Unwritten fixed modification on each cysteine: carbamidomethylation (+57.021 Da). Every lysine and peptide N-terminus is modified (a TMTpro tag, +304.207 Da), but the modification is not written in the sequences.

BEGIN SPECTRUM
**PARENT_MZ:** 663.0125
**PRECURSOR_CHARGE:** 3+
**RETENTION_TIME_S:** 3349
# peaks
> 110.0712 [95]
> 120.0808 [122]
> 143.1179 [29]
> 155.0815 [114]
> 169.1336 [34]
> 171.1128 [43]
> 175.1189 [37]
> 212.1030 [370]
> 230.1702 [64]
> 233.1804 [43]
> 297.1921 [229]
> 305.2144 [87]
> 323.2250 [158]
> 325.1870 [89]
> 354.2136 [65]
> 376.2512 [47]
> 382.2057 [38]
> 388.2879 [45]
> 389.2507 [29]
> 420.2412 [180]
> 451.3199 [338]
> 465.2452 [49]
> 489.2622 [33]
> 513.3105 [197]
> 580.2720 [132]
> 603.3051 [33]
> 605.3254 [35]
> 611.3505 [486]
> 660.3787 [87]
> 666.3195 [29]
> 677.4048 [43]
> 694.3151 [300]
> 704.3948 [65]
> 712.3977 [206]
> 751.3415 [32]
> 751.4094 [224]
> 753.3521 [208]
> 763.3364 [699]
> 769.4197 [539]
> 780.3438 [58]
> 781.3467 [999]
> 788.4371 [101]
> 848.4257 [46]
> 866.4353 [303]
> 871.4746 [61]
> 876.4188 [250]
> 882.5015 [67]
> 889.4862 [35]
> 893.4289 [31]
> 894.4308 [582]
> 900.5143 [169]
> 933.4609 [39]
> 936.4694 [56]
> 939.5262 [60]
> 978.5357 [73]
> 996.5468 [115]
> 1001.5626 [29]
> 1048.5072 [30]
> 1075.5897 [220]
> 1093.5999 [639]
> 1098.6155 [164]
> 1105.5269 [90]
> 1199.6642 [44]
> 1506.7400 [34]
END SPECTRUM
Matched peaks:
451.3199 y1 +K
611.3505 y2 +C
712.3977 y3 +T
769.4197 y4 +G
882.5015 y5 +L
939.5262 y6 +G
996.5468 y7 +G
1093.5999 y8 +P
420.2412 b1 +D
580.2720 b2 +C
694.3151 b3 +N
781.3467 b4 +S
894.4308 b5 +L
1048.5072 b7 +PG
1105.5269 b8 +G
751.4094 y4-H2O
978.5357 y7-H2O
1075.5897 y8-H2O
763.3364 b4-H2O
876.4188 b5-H2O
666.3195 a3
753.3521 a4
866.4353 a5
143.1179 int(GL-CO)
155.0815 int(PG)
171.1128 int(GL)
212.1030 int(PGG)
325.1870 int(LPGG)
382.2057 int(PGGLG)
305.2144 whole tag
Best hit: DCNSLPGGLGTCK
Estimated probability: 99%
Calculated mass: 1986.0160 Da | Error: -0.2 ppm | Intensity explained: 76% | Backbone bonds with an ion: 12 of 12 | Protein's organism: Rattus norvegicus | Measured neutral mass: 1986.016 Da | Stretches of unproven order: none
Likely also present: AHFQTPTPVVTDTLR/3 at m/z 663.04, with y1 175.1189, y3 389.2507, b2 513.3105, y5 605.3254, b3 660.3787, y6 704.3948, b4 788.4371, b5 889.4862, y8 900.5143, y9 1001.5626, y10 1098.6155, y11 1199.6642

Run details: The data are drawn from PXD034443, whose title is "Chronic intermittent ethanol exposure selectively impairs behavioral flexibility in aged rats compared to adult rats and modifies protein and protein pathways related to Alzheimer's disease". Taxon: Rattus norvegicus. Hippocampus homogenized in 8 M urea/HEPES by sonication, reduced with TCEP, alkylated with iodoacetamide, trypsin digested; TMTpro labelled, fractionated, phosphopeptides enriched for phospho runs; analysed on Q Exactive HF. Recorded for this sample: material: hippocampus; time: aged (70 weeks old at start); tmt mix: ethanol gavage and water gavage rats; fraction: 3. Cleavage enzyme: trypsin. Spectra from Q Exactive HF.